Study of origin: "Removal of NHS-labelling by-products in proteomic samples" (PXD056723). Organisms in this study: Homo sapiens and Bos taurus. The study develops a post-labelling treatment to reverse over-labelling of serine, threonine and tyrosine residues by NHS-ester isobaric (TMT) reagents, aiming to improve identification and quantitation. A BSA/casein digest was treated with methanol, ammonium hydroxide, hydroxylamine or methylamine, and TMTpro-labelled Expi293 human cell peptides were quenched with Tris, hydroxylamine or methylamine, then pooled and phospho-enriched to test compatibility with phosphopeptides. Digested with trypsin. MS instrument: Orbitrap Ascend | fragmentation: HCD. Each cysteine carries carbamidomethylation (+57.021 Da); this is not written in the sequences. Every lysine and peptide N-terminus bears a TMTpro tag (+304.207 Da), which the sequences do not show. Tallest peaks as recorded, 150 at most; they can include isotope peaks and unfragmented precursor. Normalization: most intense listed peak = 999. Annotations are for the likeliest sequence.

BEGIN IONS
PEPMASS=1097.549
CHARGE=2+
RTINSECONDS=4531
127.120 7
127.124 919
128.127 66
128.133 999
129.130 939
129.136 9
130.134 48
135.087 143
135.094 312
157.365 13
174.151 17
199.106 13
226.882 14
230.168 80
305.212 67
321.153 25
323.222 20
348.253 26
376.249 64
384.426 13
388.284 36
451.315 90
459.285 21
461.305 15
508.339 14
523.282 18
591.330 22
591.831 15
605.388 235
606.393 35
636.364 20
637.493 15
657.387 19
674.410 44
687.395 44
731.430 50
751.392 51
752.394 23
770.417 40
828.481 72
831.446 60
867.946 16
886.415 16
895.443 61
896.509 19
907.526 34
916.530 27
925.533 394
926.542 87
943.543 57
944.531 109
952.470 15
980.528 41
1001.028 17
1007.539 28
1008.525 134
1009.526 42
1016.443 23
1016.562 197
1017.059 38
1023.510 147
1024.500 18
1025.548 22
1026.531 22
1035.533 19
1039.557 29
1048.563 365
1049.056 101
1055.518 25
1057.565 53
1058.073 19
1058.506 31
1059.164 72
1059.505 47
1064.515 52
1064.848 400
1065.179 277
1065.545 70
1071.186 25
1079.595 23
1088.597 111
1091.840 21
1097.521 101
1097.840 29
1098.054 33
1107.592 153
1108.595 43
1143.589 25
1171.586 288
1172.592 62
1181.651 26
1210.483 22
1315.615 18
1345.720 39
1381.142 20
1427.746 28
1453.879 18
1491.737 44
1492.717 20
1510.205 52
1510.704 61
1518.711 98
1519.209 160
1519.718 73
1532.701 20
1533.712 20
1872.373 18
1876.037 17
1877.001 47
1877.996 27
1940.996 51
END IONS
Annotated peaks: {"451.315": "y1 +K", "508.339": "y2 +G", "605.388": "y3 +P", "1023.510": "y7", "376.249": "b1 +A", "523.282": "b2 +M(+15.99)", "636.364": "b3 +L", "751.392": "b4 +D", "895.443": "b6 +SG", "1008.525": "b7 +I", "1171.586": "b8 +Y", "674.410": "y4-H3PO4", "731.430": "y5-H3PO4", "828.481": "y6-H3PO4", "925.533": "y7-H3PO4", "1088.597": "y8-H3PO4", "1345.720": "y11-H3PO4", "459.285": "b2-CH4SO", "687.395": "b4-CH4SO", "831.446": "b6-CH4SO", "944.531": "b7-CH4SO", "1107.592": "b8-CH4SO", "1491.737": "b12-H3PO4", "348.253": "a1", "980.528": "a7", "1143.589": "a8", "1048.563": "precursor-H3PO4²⁺", "1065.545": "precursor-CH4SO²⁺", "305.212": "whole tag", "127.120": "tag reporter", "127.124": "tag reporter", "128.127": "tag reporter", "128.133": "tag reporter", "129.130": "tag reporter", "129.136": "tag reporter", "130.134": "tag reporter", "606.393": "y3 M+1", "752.394": "b4 M+1", "926.542": "y7-H3PO4 M+1", "1009.526": "b7 M+1", "1049.056": "precursor-H3PO4²⁺ M+1", "1108.595": "b8-CH4SO M+1", "1172.592": "b8 M+1"}
Sequence: AM(+15.99)LDSGIYPPGS(+79.97)PGK
Est. probability: 99%
PTMs: oxidation on M2 and phosphorylation on S12
Formula: C82[13C]14H155N18[15N]4O31PS
Calculated monoisotopic mass: 2193.1038 Da
Share of listed intensity explained: 65%
Backbone bonds with an ion: 10 of 14
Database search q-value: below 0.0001
Protein: SNARE-associated protein Snapin (SNAPIN, O95295)
Residues: 122-136
Taxon: Homo sapiens
Neutral mass: 2193.083 Da
Residues whose order the peaks leave open: S5-G6, P9-S12